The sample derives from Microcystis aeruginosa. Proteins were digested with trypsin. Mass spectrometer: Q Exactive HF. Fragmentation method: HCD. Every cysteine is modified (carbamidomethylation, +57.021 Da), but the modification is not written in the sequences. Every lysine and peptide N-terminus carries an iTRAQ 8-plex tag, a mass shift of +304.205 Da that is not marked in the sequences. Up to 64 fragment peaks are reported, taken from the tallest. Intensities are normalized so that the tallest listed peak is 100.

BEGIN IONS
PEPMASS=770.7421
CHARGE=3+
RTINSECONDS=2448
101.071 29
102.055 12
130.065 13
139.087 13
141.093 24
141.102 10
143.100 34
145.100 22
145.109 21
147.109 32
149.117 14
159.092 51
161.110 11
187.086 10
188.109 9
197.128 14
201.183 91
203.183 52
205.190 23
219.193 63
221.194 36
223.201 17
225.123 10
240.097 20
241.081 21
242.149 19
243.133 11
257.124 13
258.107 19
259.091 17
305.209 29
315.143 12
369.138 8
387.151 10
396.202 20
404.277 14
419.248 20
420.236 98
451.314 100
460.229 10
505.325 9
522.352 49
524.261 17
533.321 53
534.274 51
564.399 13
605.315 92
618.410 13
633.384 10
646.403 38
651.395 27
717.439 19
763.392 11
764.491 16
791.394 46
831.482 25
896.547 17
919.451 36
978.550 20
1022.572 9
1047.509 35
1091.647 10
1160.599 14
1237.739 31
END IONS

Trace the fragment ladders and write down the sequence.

For the precursor at m/z 770.7421 in charge state 3+, the neutral mass is 2309.204 Da.

Reading from the C-terminal end, the y series starts at water plus a proton (19.018):
y1 451.314: +432.296 = K(+304.21)
y2 522.352: +71.038 = A
y3 651.395: +129.043 = E
y 1022.572: +371.177 = a gap, not read here
From the end of the y ladder to the whole peptide (MH+): 1287.64 = a gap, not read here

b-ion series, N-terminus onward, starting at 1.007 (a proton):
b1 419.248: +418.241 = N with the terminal +304.21
b2 534.274: +115.026 = D
b3 605.315: +71.041 = A
b4 791.394: +186.079 = W
b5 919.451: +128.057 = Q
b6 1047.509: +128.058 = Q
b7 1160.599: +113.090 = L/I

b 1160.599 plus y 1022.572 differs from the neutral mass plus two protons by 128.05 = Q

Result: NDAWQQLQ{371.177}EAK, incomplete where a mass is shown. L stands for leucine or isoleucine, which have the same mass.

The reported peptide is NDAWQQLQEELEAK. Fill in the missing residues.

The gap of 371.177 is EEL, calculated 371.169.
The whole peptide comes to 2309.211 Da, against 2309.204 measured.

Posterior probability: 99%
Labelled peaks: 451.314 is y1, 522.352 is y2, 651.395 is y3, 1022.572 is y6, 419.248 is b1, 534.274 is b2, 605.315 is b3, 791.394 is b4, 919.451 is b5, 1047.509 is b6, 1160.599 is b7, 505.325 is y2-NH3, 633.384 is y3-H2O, 369.138 is int(QEE-H2O), 387.151 is int(QEE), 101.071 is immonium Q, 102.055 is immonium E, 159.092 is immonium W, 305.209 is cleaved tag